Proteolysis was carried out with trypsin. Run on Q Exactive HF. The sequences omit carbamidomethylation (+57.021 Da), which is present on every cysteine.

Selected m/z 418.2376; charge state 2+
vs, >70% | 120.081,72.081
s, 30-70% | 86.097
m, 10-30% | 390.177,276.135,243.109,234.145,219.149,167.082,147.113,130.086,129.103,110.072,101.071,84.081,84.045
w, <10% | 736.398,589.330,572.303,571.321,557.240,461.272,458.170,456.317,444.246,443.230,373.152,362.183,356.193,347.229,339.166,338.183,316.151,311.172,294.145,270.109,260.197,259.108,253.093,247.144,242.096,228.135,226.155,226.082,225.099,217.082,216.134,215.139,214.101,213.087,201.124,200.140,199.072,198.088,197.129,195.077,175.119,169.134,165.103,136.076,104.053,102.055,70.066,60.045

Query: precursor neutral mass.
The expression (m/z − 1.00728) × 2 evaluates to 834.461 Da.

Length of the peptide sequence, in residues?
7 amino acid residues.

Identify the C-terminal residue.
K (lysine).

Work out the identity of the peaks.
147.11 y1 +K, 234.15 y2 +S, 347.23 y3 +I, 461.27 y4 +N, 589.33 y5 +Q, 736.40 y6 +F, 247.14 b2 +VF, 129.10 y1-H2O, 130.09 y1-NH3, 216.13 y2-H2O, 444.25 y4-NH3, 571.32 y5-H2O, 572.30 y5-NH3, 219.15 a2, 200.14 internal NI-CO, 201.12 internal IS, 228.14 internal NI, 243.11 internal QN, 276.14 internal FQ, 356.19 internal QNI, 390.18 internal FQN, 60.05 immonium S, 72.08 immonium V, 84.05 immonium Q-NH3, 84.08 immonium K-NH3, 86.10 immonium L/I, 101.07 immonium Q, 120.08 immonium F

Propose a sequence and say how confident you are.
1) VFQNISK [confident, 99%]

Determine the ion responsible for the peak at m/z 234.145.
The ion observed at m/z 234.145 is y2. It represents the last 2 residues (SK), charge 1+.

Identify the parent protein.
Demethylmenaquinone methyltransferase (menG, P67061), residues 14 to 20.

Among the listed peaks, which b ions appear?
b2.